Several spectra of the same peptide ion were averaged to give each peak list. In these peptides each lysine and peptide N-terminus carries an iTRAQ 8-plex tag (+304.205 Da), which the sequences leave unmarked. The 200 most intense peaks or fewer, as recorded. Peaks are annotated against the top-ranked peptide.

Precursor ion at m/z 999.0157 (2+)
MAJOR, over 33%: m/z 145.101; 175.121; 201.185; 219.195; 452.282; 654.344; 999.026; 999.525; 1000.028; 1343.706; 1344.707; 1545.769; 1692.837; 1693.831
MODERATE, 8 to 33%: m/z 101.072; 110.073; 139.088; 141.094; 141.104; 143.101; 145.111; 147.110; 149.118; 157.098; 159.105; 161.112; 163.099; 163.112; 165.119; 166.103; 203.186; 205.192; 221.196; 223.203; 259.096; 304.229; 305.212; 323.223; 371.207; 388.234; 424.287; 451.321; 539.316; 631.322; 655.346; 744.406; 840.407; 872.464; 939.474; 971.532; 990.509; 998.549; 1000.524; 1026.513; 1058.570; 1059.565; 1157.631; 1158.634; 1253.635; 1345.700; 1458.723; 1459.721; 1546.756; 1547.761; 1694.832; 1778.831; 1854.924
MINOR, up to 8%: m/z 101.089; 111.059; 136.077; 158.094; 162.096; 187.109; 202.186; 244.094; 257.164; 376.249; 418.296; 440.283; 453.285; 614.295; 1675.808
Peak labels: 175.121 -> y1, 388.234 -> y3, 631.322 -> y5, 744.406 -> y6, 872.464 -> y7, 971.532 -> y8, 1058.570 -> y9, 1157.631 -> y10, 1343.706 -> y12, 1458.723 -> y13, 1545.769 -> y14, 452.282 -> b1, 539.316 -> b2, 654.344 -> b3, 840.407 -> b5, 939.474 -> b6, 1026.513 -> b7, 1253.635 -> b9, 158.094 -> y1-NH3, 257.164 -> y2-NH3, 371.207 -> y3-NH3, 614.295 -> y5-NH3, 424.287 -> a1, 990.509 -> precursor-NH3++, 999.026 -> precursor++, 101.072 -> immonium Q, 305.212 -> intact tag, 453.285 -> b1 M+1, 655.346 -> b3 M+1, 999.525 -> precursor++ M+1, 1000.028 -> precursor++ M+2, 1000.524 -> precursor++ M+3, 1059.565 -> y9 M+1, 1158.634 -> y10 M+1, 1344.707 -> y12 M+1, 1345.700 -> y12 M+2, 1459.721 -> y13 M+1, 1546.756 -> y14 M+1, 1547.761 -> y14 M+2
ID: FSDGEVSVQINENVR
Chance of being right: 0.99
Competing matches: none close
Chemical formula: C78[13C]7H137N24[15N]O30
Matched intensity: 52%
Protein match: Ribose-phosphate pyrophosphokinase (prs, P0A717)
Taxon: Escherichia coli
Stretches of unproven order: G4-E5, N11-E12, N13-V14

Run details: Taxonomy: Escherichia coli. MS2 fragmentation method: HCD.